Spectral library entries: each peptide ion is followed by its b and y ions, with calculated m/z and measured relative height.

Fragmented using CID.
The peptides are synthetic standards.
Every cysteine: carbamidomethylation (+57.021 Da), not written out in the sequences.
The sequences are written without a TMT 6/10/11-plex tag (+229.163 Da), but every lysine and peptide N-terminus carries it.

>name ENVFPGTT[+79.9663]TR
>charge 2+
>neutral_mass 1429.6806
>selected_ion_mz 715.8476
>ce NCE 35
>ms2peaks
572.324/1.000 <b3>
473.256/0.930 <b2>
276.167/0.780 <y2>
359.213/0.640 <b1>
615.250/0.370 <y5>
958.439/0.370 <y8>
873.467/0.310 <b6>
558.228/0.290 <y4>
974.514/0.230 <b7>
1072.482/0.230 <y9>
719.393/0.180 <b4>
859.371/0.150 <y7>
1256.576/0.110 <b9>
457.181/0.100 <y3>
816.445/0.100 <b5>
479.723/0.060 <y8++>
1155.528/0.050 <b8>
536.745/0.020 <y9++>
430.189/0.010 <y7++>

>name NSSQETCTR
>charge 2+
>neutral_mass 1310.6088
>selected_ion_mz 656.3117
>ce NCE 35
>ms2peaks
775.378/1.000 <b5>
537.245/0.900 <y4>
646.336/0.560 <b4>
968.410/0.540 <y8>
518.277/0.300 <b3>
881.378/0.280 <y7>
876.426/0.260 <b6>
1137.504/0.210 <b8>
344.213/0.170 <b1>
1036.457/0.160 <b7>
431.245/0.090 <b2>
666.288/0.060 <y5>
794.346/0.060 <y6>
333.647/0.040 <y5++>
436.197/0.030 <y3>

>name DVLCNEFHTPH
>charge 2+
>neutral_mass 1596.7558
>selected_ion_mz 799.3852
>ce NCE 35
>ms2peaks
767.347/1.000 <y6>
673.324/0.420 <b9++>
1345.641/0.380 <b9>
622.800/0.320 <b8++>
721.850/0.210 <b10++>
960.466/0.210 <b6>
1107.534/0.180 <b7>
1244.593/0.150 <b8>
345.197/0.140 <b1>
253.130/0.110 <y2>
1442.694/0.110 <b10>
717.380/0.100 <b4>
638.305/0.070 <y5>
831.423/0.050 <b5>
1041.421/0.040 <y8>
1253.573/0.040 <y10>
444.266/0.030 <b2>
521.214/0.030 <y8++>
557.350/0.030 <b3>
577.756/0.030 <y9++>
627.290/0.030 <y10++>
1154.505/0.030 <y9>
354.177/0.020 <y3>
384.177/0.020 <y6++>
441.199/0.020 <y7++>
491.236/0.020 <y4>
881.390/0.020 <y7>